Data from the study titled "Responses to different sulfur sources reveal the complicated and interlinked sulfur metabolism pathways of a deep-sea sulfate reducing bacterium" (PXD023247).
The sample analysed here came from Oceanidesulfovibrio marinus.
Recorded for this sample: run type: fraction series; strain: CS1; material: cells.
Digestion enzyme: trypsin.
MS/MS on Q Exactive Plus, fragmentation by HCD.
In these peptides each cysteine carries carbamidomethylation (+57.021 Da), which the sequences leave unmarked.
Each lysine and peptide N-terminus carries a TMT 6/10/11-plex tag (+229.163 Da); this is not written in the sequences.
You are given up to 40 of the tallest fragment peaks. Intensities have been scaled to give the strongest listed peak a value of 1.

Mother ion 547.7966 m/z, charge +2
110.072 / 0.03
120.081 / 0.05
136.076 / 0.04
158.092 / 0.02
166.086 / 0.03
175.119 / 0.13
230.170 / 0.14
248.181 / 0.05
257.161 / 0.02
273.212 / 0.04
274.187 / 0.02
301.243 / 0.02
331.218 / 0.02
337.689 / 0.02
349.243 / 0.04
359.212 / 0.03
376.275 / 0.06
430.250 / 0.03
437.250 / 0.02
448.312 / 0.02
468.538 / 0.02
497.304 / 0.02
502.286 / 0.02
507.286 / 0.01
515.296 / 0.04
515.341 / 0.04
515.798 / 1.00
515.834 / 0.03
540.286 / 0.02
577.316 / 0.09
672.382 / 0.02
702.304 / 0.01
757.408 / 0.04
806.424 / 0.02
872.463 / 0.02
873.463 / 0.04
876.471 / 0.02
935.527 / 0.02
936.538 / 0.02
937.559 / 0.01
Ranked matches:
1. EAFPM[+15.9949]VR [0.99]
Modifications: oxidation on M5
Elemental formula: C46[13C]4H80N11[15N]O13S
Mass error: -0.6 ppm
Share of listed intensity explained: 69%
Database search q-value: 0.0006
Observed mass: 1093.579 Da
Residues whose order the peaks leave open: P4-M5
Labelled peaks: 175.119 y1, 274.187 y2, 359.212 b1, 430.250 b2, 577.316 b3, 158.092 y1-NH3, 257.161 y2-NH3, 672.382 y6-CH4SO, 757.408 b5-CH4SO, 331.218 a1, 515.798 precursor-CH4SO²⁺, 120.081 immonium F, 230.170 tag ion